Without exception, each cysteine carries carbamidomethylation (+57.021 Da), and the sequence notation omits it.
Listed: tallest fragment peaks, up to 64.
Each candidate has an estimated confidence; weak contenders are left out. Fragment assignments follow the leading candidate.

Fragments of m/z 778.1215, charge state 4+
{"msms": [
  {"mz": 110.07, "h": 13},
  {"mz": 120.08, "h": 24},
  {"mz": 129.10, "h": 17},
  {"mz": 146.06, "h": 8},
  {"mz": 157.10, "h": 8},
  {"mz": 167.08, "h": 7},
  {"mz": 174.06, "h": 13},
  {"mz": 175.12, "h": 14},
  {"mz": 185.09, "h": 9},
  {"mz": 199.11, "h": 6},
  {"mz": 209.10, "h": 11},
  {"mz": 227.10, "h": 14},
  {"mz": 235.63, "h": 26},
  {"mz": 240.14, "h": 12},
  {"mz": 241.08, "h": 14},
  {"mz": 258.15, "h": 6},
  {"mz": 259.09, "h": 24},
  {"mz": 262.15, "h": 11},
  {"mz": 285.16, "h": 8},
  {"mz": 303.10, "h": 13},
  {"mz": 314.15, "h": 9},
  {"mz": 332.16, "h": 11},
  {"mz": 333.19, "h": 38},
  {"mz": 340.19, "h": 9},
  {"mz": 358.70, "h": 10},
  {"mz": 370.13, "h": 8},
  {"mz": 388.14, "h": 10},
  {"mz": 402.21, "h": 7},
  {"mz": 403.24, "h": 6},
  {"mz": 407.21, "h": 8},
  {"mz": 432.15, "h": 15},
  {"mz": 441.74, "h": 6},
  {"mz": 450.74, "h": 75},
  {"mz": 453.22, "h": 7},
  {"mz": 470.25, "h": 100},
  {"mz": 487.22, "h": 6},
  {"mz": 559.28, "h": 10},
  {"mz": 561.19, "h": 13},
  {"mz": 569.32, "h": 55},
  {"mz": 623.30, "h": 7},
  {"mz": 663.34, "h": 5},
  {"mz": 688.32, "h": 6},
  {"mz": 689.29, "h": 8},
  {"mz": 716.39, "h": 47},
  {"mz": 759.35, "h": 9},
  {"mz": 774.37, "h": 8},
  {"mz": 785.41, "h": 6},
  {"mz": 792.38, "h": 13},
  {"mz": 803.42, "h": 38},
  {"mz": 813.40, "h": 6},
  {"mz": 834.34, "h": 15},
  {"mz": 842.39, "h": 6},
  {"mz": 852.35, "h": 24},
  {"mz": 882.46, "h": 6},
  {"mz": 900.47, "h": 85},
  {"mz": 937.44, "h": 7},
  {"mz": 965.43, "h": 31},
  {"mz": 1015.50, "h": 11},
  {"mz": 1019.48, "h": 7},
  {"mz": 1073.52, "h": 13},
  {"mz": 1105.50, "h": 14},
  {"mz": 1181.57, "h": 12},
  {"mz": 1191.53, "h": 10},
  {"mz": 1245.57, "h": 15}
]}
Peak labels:
y4 470.25
y8 900.47
y8++ 450.74
y5 569.32
y6 716.39
y3 333.19
y7 803.42
b7 965.43
y4++ 235.63
EE internal 259.09
immonium F 120.08
b6 852.35
b3 432.15
b6-H2O 834.34
PE internal 227.10
b18++ 1105.50
y1 175.12
EE-H2O internal 241.08
b1 174.06
b2 303.10
immonium H 110.07
b4 561.19
EK-H2O internal 240.14
HA internal 209.10
y9 1015.50
PSF internal 332.16
y2 262.15
b9 1191.53
EEE internal 388.14
y6++ 358.70
PS internal 185.09
PSF-H2O internal 314.15
LPE internal 340.19
EEE-H2O internal 370.13
y5++ 285.16
a1 146.06
b5 689.29
PS-CO internal 157.10
PS-H2O internal 167.08
a7 937.44
y7++ 402.21
y4-NH3 453.22
EK internal 258.15
PELM(+15.99) internal 487.22
y8-H2O 882.46
y7-H2O 785.41
PE-CO internal 199.11
y8-H2O++ 441.74
Peptide call: (+42.01)-MEEEKYLPELM(+15.99)AEKDSLDPSFVHASR
ID confidence: firm
Not ruled out: none found
PTMs: acetylation on the N-terminus and oxidation on M11
Monoisotopic mass: 3108.4420 Da
Precursor error: +4.8 ppm
Share of listed intensity explained: 86%
Bonds covered: 17 of 25

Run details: The sample comes from Homo sapiens. Peptides were generated by digestion with trypsin. Method used for fragmentation: HCD.